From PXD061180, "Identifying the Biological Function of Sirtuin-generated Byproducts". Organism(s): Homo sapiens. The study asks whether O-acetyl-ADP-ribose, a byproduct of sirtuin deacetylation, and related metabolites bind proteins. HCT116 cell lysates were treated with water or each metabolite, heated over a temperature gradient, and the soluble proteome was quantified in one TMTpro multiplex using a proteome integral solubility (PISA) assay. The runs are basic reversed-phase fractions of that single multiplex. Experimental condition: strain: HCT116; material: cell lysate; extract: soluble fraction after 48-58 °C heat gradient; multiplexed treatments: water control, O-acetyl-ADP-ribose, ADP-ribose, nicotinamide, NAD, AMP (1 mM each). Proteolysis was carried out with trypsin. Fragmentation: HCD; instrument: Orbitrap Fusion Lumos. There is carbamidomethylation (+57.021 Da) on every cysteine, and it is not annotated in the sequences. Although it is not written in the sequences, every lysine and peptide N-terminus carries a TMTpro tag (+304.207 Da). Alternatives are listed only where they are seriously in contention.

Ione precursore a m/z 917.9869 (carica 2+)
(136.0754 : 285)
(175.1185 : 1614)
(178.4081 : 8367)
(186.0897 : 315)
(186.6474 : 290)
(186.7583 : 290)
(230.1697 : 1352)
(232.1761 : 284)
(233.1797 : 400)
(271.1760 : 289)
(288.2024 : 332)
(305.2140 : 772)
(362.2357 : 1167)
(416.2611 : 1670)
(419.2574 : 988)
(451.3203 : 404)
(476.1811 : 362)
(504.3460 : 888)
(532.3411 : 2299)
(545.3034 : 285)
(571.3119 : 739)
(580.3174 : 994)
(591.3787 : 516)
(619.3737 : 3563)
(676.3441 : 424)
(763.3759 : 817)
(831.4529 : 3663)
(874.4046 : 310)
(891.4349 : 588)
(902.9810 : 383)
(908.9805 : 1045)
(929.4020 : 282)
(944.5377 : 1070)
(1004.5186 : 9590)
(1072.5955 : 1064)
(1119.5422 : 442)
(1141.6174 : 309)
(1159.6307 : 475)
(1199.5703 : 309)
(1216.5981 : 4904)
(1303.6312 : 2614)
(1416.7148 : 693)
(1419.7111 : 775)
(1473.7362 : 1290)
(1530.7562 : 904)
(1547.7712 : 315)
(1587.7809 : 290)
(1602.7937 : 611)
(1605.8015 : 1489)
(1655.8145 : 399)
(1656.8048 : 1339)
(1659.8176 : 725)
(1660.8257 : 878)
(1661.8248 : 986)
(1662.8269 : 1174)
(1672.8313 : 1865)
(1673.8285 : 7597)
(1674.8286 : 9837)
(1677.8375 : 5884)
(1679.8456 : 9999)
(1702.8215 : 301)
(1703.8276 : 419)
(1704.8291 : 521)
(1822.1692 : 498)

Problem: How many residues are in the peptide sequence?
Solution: 14 residues long.

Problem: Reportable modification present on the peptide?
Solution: No, there is none to report.

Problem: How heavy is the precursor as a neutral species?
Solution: Multiplying (m/z − 1.00728) by 2 gives a neutral mass of 1833.959 Da.

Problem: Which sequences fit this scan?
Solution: GGLSPDLQSMEQIR
Match confidence: 0.99

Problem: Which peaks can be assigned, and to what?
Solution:
  175.1185 y1
  271.1760 y2-NH3
  288.2024 y2
  305.2140 whole tag
  362.2357 b1
  416.2611 y3
  419.2574 b2
  476.1811 QSME internal
  504.3460 a3
  532.3411 b3
  545.3034 y4
  591.3787 a4
  619.3737 b4
  676.3441 y5
  763.3759 y6
  831.4529 b6
  874.4046 y7-NH3
  891.4349 y7
  908.9805 parent-H2O^2
  944.5377 b7
  1004.5186 y8
  1072.5955 b8
  1119.5422 y9
  1141.6174 b9-H2O
  1159.6307 b9
  1199.5703 y10-NH3
  1216.5981 y10
  1303.6312 y11
  1416.7148 y12
  1419.7111 b11
  1473.7362 y13
  1547.7712 b12

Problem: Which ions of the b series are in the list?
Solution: b1, b2, b3, b4, b6, b7, b8, b9, b11 and b12.